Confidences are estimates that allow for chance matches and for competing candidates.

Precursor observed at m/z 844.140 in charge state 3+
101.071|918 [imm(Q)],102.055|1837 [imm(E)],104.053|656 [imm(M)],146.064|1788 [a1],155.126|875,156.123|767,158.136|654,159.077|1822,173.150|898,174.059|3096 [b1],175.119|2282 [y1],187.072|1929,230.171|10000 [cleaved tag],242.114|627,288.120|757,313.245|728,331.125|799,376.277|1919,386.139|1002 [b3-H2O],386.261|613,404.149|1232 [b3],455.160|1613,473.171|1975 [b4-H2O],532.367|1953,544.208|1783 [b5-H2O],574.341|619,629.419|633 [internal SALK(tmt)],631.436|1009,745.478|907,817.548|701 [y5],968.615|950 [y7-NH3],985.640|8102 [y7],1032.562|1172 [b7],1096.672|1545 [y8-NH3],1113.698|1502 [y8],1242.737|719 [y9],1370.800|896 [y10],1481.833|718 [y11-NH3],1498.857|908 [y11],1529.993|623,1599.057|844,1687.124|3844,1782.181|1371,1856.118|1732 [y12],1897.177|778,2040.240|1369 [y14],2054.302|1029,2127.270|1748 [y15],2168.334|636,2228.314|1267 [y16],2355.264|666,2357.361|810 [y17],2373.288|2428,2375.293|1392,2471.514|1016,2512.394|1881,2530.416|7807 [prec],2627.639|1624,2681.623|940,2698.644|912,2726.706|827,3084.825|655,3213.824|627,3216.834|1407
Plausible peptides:
1) (ac)-METSALK(tmt)QQEQPAATK(tmt)IR (confidence 99%)
PTMs: acetylation on the N-terminus, a TMT 6/10/11-plex tag on K7 and a TMT 6/10/11-plex tag on K16; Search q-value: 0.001; Species: Homo sapiens; Measured neutral mass: 2529.398 Da; Order taken from the database: A5-L6, P12-A13, A14-I17

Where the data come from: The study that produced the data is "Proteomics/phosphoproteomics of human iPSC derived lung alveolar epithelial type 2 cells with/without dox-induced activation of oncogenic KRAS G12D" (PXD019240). Material from Homo sapiens was analysed. Experimental condition: strain: iPSC line with NKX2-1 GFP and SFTPC tdTomato reporters; material: iPSC-derived alveolar epithelial type 2 cells; genotype: doxycycline-inducible KRAS G12D in AAVS1; extract: whole proteome; tmt mix: doxycycline vs vehicle. The protease used was trypsin. The data come from Q Exactive HF-X. Fragment m/z values are singly charged equivalents where a charge could be assigned, and as recorded otherwise.